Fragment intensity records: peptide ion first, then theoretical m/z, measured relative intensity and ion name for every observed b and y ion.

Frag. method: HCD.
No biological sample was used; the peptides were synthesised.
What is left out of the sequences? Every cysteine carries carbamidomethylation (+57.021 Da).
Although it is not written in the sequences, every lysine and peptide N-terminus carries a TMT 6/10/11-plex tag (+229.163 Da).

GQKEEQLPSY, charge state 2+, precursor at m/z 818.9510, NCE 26
269.113	2	y2
366.166	23	y3
479.250	3	y4
515.800	6	b5(2+)
579.830	30	b6(2+)
636.372	100	b7(2+)
684.898	8	b8(2+)
728.414	16	b9(2+)
772.508	1	b3
901.551	2	b4
1030.593	4	b5
1158.652	10	b6
1271.736	26	b7

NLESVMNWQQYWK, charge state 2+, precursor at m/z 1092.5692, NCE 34
344.213	74	b1
376.276	100	y1
457.297	50	b2
562.355	85	y2
586.340	85	b3
673.372	76	b4
725.418	68	y3
772.440	71	b5
853.477	38	y4
903.481	47	b6
981.536	32	y5
1017.524	53	b7
1167.615	24	y6
1203.603	21	b8
1281.658	26	y7
1331.661	21	b9
1412.698	26	y8
1459.720	18	b10
1511.767	6	y9
1598.799	9	y10
1622.783	6	b11
1727.841	6	y11

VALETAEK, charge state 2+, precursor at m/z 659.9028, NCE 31
329.239	75	b1
376.276	50	y1
400.276	38	b2
505.318	25	y2
513.360	42	b3
576.355	25	y3
642.402	54	b4
677.403	54	y4
743.450	21	b5
806.446	54	y5
814.487	17	b6
919.530	38	y6
943.530	29	b7
990.567	100	y7

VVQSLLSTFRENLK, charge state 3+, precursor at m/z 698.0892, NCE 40
329.239	100	b1
376.276	56	y1
428.307	49	b2
444.777	5	y5(2+)
489.360	24	y2
518.311	7	y6(2+)
556.366	41	b3
568.835	5	y7(2+)
603.403	31	y3
612.351	9	y8(2+)
643.398	67	b4
668.893	9	y9(2+)
680.911	9	b10(2+)
725.435	7	y10(2+)
732.445	41	y4
745.432	3	b11(2+)
756.482	62	b5
768.951	23	y11(2+)
802.454	11	b12(2+)
832.980	33	y12(2+)
858.996	5	b13(2+)
869.566	32	b6
882.514	70	y13(2+)
888.546	3	y5
956.598	13	b7
1035.615	4	y6
1057.646	4	b8
1136.662	5	y7
1204.714	3	b9
1223.695	16	y8
1336.779	11	y9
1449.863	6	y10
1536.895	11	y11
1664.953	4	y12
1764.022	6	y13

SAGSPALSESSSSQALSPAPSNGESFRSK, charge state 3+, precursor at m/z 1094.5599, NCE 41
317.202	18	b1
376.276	16	y1
388.239	17	b2
427.258	4	y5(2+)
445.261	28	b3
463.308	13	y2
520.290	3	y7(2+)
532.293	78	b4
619.409	4	y3
669.354	34	y10(2+)
700.383	100	b6
704.873	8	y11(2+)
753.399	18	y12(2+)
766.477	3	y4
796.915	7	y13(2+)
813.467	57	b7
853.509	9	y5
900.499	21	b8
1029.541	17	b9
1039.573	5	y7
1116.573	8	b10
1203.605	3	b11
1240.648	6	y9
1337.701	19	y10
1408.738	5	y11
1505.791	24	y12
1592.823	10	y13

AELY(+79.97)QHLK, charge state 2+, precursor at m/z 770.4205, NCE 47
301.207	60	b1
376.276	76	y1
430.250	100	b2
489.360	43	y2
543.334	49	b3
626.419	21	y3
754.477	5	y4
786.364	23	b4
914.422	15	b5
1051.481	4	b6